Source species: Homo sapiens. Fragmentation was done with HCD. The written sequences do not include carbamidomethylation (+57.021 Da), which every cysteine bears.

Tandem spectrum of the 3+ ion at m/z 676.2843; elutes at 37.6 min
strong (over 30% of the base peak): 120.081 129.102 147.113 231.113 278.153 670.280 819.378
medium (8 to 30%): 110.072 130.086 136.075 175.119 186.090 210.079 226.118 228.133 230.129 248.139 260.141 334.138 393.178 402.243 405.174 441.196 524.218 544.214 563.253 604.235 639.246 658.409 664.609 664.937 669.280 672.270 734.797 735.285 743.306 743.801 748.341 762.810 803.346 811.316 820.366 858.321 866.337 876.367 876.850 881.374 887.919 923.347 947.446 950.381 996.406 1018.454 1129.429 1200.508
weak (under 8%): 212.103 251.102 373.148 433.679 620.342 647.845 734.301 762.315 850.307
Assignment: QFNNGEHGFDNKDMDMK - very strong
Elemental formula: C84H123N25O30S2; Share of listed intensity explained: 57%; Cleavages seen: 11 of 16; Order not fixed by the main ion series: Q1-F2, G5-E6, G8-F9, N11-K12
Ions assigned:
| m/z | ion |
|---|---|
| 147.113 | y(1) |
| 278.153 | y(2) |
| 393.178 | y(3) |
| 524.218 | y(4) |
| 639.246 | y(5) |
| 881.374 | y(7) |
| 441.196 | y(7)²⁺ |
| 996.406 | y(8) |
| 1200.508 | y(10) |
| 669.280 | y(11)²⁺ |
| 762.315 | y(13)²⁺ |
| 876.367 | y(15)²⁺ |
| 129.102 | y(1)-H2O |
| 130.086 | y(1)-NH3 |
| 260.141 | y(2)-H2O |
| 373.148 | b(3)-NH3 |
| 544.214 | b(5)-NH3 |
| 672.270 | b(6)-H2O |
| 405.174 | b(7)-H2O²⁺ |
| 866.337 | b(8)-H2O |
| 433.679 | b(8)-H2O²⁺ |
| 1129.429 | b(10)-NH3 |
| 743.306 | b(13)-H2O²⁺ |
| 743.801 | b(13)-NH3²⁺ |
| 248.139 | a(2) |
| 670.280 | p-H2O³⁺ |
| 110.072 | immonium H |
| 120.081 | immonium F |
| 762.810 | y(13)²⁺+i |